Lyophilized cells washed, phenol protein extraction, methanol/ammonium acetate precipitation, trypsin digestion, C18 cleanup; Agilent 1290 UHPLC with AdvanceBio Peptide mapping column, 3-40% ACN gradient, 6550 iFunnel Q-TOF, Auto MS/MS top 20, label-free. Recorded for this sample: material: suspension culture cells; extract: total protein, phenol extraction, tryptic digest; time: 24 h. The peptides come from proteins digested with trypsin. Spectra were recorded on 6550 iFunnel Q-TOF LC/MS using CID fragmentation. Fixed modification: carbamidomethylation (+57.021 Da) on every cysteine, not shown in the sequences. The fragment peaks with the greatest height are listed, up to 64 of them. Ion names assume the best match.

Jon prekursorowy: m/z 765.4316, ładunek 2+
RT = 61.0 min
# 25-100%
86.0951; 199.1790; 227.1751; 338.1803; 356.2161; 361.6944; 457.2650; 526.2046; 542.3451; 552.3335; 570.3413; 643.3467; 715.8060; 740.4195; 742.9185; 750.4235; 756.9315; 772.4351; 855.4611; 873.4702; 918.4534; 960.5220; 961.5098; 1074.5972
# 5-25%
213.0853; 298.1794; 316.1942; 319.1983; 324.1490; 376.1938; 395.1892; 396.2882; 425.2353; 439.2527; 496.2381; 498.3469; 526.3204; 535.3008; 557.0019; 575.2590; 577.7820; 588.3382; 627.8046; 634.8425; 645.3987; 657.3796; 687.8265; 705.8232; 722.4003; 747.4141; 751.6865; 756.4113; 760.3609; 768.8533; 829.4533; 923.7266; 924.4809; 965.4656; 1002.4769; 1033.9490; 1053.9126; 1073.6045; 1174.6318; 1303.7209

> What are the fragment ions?
y3 +SNR (376.1938), y5 +VL (588.3382), y7 +PS (772.4351), y8 +T (873.4702), y9 +S (960.5220), y10 +L (1073.6045), y11 +T (1174.6318), b2 +LI (227.1751), b3 +E (356.2161), b4 +T (457.2650), b5 +L (570.3413), b6 +S (657.3796), y8-18 (855.4611), y12-18^2 (643.3467), b4-18 (439.2527), b5-18 (552.3335), b7-18 (740.4195), a2 (199.1790), prec-18^2 (756.4113), prec-17^2 (756.9315), imm(L/I) (86.0951)

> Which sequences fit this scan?
LIETLSTPSVLSNR
Confidence: 99%

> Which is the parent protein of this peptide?
WPP domain-containing protein (L484_006808, W9S572, Morus notabilis), residues 61 to 74.